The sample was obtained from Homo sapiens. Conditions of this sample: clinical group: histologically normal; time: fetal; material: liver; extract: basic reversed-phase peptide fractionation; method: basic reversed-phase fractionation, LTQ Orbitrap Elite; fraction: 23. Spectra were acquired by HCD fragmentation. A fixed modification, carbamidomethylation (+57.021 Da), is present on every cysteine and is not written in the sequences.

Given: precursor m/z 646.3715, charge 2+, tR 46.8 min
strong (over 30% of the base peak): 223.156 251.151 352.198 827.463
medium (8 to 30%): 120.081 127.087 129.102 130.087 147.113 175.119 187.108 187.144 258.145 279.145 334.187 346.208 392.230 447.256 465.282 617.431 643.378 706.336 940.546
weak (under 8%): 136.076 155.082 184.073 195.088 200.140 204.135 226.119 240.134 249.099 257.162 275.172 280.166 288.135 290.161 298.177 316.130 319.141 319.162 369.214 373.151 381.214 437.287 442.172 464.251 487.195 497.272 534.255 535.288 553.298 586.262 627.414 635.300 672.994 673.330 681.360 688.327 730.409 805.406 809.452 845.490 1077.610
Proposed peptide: TIHLPSPVTAQK - 0.99
Modified residues: none
Intensity explained: 67%
Bonds covered: 9 of 11
Measured neutral mass: 1290.728 Da
Order not fixed by the main ion series: T1-I2, P7-V8
Ions assigned: y1 = 147.113 | y2 = 275.172 | y3 = 346.208 | y4 = 447.256 | y6 = 643.378 | y7 = 730.409 | y8 = 827.463 | y9 = 940.546 | y10 = 1077.610 | b3 = 352.198 | b4 = 465.282 | b8 = 845.490 | y1-H2O = 129.102 | y1-NH3 = 130.087 | y2-H2O = 257.162 | y2-NH3 = 258.145 | y8-H2O = 809.452 | b3-H2O = 334.187 | a2 = 187.144 | a4 = 437.287 | internal IH-CO = 223.156 | internal IH = 251.151 | internal LPS-H2O = 280.166 | internal LPS = 298.177 | internal PVTA = 369.214 | internal PSPV = 381.214 | internal PVTAQ = 497.272 | internal PSPVTA = 553.298